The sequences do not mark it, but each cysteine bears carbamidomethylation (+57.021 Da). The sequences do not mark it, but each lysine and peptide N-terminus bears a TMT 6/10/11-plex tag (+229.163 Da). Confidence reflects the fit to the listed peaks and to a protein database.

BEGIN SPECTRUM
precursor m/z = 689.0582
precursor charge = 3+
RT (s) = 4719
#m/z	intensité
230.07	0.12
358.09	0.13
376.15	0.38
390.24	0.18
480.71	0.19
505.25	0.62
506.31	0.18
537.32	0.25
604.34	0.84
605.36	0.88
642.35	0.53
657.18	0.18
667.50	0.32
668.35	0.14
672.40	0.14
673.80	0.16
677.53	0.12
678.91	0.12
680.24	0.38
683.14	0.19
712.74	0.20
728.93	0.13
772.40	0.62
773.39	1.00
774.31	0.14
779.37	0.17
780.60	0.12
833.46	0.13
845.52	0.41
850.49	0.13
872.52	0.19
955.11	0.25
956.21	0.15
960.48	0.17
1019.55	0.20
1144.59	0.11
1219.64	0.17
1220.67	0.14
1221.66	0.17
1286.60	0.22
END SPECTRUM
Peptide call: FLNVQELAAAHHEK
Confidence: firm
Alternative assignments: none in contention
Molecular formula: C88[13C]8H151N23[15N]2O25
Calculated mass: 2064.1522 Da
Explained intensity: 51%
Backbone bonds with an ion: 9 of 13
Observed mass: 2064.153 Da
Order taken from the database: F1-N3, V4-E6
Annotated peaks:
mz,ion
604.34,b3
772.40,b12-H2O++ or b12-NH3++
505.25,y2
642.35,y3
845.52,b13++
376.15,y1
537.32,b7++
1286.60,b10
712.74,b11++
480.71,b6++
683.14,prec-H2O+++
390.24,y4++
506.31,y2 isotope
960.48,b6
779.37,y4
850.49,y5
833.46,y5-NH3
1144.59,b8

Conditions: Sample species: Homo sapiens. Digestion enzyme: trypsin. For these measurements the instrument was Orbitrap Fusion and fragmentation was done by CID. Fragment tolerance: 0.5 m/z.